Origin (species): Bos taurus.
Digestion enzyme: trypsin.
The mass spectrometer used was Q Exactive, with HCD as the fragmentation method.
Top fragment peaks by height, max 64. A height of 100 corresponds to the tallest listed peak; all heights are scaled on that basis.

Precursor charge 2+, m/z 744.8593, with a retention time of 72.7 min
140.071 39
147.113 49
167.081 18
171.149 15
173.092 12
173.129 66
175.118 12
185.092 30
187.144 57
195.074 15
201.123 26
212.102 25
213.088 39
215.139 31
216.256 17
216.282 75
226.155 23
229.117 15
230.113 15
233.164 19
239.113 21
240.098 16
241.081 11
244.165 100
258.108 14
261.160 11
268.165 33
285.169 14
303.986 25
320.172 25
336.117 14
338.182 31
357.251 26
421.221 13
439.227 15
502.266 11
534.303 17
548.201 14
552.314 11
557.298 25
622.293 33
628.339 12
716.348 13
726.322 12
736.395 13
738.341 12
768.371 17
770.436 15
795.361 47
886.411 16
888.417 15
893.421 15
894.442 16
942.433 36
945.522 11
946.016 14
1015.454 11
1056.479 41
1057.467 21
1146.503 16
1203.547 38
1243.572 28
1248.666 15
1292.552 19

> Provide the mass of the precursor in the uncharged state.
1487.704 Da [(m/z − 1.00728) × 2].

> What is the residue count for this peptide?
Peptide length = 13 residues.

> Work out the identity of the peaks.
147.113 y1, 738.341 y6, 795.361 y7, 942.433 y8, 1056.479 y9, 1203.547 y10, 173.092 b2, 268.165 b3-H2O

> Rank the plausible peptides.
1) ATIFNFGEQNGYK | near certain

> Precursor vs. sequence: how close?
Compared with the calculated m/z (744.8595), the error amounts to -0.3 ppm.